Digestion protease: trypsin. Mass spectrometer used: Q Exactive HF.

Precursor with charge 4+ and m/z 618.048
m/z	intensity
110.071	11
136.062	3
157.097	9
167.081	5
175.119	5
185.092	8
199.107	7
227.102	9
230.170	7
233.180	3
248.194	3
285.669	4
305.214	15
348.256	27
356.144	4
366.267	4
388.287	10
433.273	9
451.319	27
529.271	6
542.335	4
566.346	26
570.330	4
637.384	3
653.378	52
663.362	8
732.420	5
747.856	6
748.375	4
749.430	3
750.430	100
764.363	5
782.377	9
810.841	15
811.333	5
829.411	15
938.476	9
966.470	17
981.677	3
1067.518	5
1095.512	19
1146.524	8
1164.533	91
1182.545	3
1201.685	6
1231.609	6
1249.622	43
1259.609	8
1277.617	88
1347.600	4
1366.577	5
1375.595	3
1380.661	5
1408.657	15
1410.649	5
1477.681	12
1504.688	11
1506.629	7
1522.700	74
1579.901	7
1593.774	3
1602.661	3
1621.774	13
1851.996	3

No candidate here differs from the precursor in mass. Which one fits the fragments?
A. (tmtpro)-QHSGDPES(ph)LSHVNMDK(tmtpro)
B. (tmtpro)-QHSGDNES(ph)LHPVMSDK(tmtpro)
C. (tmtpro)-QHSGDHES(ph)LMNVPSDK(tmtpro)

Option C: (tmtpro)-QHSGDHES(ph)LMNVPSDK(tmtpro).

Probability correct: 0.99
Fragment ions:
451.319,y1
566.346,y2
653.378,y3
750.430,y4
433.273,b1
570.330,b2
285.669,b2++
829.411,b5
966.470,b6
1095.512,b7
1375.595,b9
1506.629,b10
810.841,b11++
732.420,y4-H2O
1164.533,b8-H3PO4
1277.617,b9-H3PO4
1408.657,b10-H3PO4
1522.700,b11-H3PO4
1602.661,b11-H2O
1621.774,b12-H3PO4
542.335,a2
938.476,a6
1067.518,a7
1347.600,a9
157.097,PS-CO internal
167.081,PS-H2O internal
185.092,PS internal
110.071,H immonium
305.214,cleaved tag